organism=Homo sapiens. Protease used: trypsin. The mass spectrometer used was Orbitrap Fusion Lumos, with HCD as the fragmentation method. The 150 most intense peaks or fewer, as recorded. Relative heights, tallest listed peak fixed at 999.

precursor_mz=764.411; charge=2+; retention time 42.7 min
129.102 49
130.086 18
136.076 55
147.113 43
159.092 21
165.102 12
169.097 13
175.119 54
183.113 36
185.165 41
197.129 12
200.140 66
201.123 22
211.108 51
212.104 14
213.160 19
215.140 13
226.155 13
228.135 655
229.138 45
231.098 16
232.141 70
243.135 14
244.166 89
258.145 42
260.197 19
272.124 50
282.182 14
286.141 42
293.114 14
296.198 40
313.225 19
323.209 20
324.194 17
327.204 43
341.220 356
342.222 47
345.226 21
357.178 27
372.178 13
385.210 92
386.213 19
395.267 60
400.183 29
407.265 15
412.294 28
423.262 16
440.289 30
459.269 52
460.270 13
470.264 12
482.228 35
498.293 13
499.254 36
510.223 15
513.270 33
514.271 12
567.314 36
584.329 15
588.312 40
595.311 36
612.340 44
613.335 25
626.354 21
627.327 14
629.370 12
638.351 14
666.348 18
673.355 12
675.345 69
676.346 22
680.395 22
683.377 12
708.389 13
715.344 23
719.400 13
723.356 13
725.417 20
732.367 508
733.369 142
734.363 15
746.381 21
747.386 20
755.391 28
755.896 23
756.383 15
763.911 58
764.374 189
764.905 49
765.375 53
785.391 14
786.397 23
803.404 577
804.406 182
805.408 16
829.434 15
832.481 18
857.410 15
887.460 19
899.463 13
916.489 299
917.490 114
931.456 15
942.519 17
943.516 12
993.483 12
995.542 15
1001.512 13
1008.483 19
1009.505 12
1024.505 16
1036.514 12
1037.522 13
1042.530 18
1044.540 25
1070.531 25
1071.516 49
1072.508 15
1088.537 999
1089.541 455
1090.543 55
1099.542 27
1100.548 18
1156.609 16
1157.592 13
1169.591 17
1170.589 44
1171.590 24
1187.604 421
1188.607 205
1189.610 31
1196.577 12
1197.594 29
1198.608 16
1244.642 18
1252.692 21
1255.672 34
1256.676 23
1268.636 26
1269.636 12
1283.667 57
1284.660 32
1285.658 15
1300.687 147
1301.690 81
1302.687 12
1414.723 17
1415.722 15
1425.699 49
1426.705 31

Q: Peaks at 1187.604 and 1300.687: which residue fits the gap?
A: The interval measures 113.083 and matches leucine or isoleucine (L/I), residue mass 113.084.

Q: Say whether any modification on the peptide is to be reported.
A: Yes, the peptide is modified: carbamidomethylation on D5.

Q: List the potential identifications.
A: LNLVD[Carbamidomethyl]LAGSENIGR
Posterior probability: 90%

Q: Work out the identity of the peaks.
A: 175.119 [y1]; 185.165 [internal LV-CO]; 200.140 [a2]; 211.108 [b2-NH3]; 213.160 [internal LV]; 228.135 [b2]; 229.138 [b2 M+1]; 232.141 [y2]; 258.145 [internal D[Carbamidomethyl]L-CO]; 272.124 [internal VD[Carbamidomethyl]]; 286.141 [internal D[Carbamidomethyl]L]; 313.225 [a3]; 323.209 [b3-H2O]; 324.194 [b3-NH3]; 327.204 [internal NLV]; 341.220 [b3]; 342.222 [b3 M+1]; 345.226 [y3]; 357.178 [internal D[Carbamidomethyl]LA]; 385.210 [internal LVD[Carbamidomethyl]]; 386.213 [internal LVD[Carbamidomethyl] M+1]; 412.294 [a4]; 423.262 [b4-NH3]; 440.289 [b4]; 459.269 [y4]; 460.270 [y4 M+1]; 498.293 [internal LVD[Carbamidomethyl]L]; 499.254 [internal NLVD[Carbamidomethyl]]; 588.312 [y5]; 595.311 [b5-NH3]; 612.340 [b5]; 675.345 [y6]; 676.346 [y6 M+1]; 708.389 [b6-NH3]; 715.344 [y7-NH3]; 725.417 [b6]; 732.367 [y7]; 733.369 [y7 M+1]; 785.391 [y8-H2O]; 803.404 [y8]; 804.406 [y8 M+1]; 805.408 [y8 M+2]; 899.463 [y9-NH3]; 916.489 [y9]; 917.490 [y9 M+1]; 1070.531 [y10-H2O]; 1071.516 [y10-NH3]; 1088.537 [y10]; 1089.541 [y10 M+1]; 1090.543 [y10 M+2]; 1169.591 [y11-H2O]; 1170.589 [y11-NH3]; 1171.590 [y11-NH3 M+1]; 1187.604 [y11]; 1188.607 [y11 M+1]; 1189.610 [y11 M+2]; 1283.667 [y12-NH3]; 1284.660 [y12-NH3 M+1]; 1285.658 [y12-NH3 M+2]; 1300.687 [y12]; 1301.690 [y12 M+1]; 1302.687 [y12 M+2]; 1414.723 [y13]; 1415.722 [y13 M+1]

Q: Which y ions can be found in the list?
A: y1, y2, y3, y4, y5, y6, y7, y8, y9, y10, y11, y12 and y13.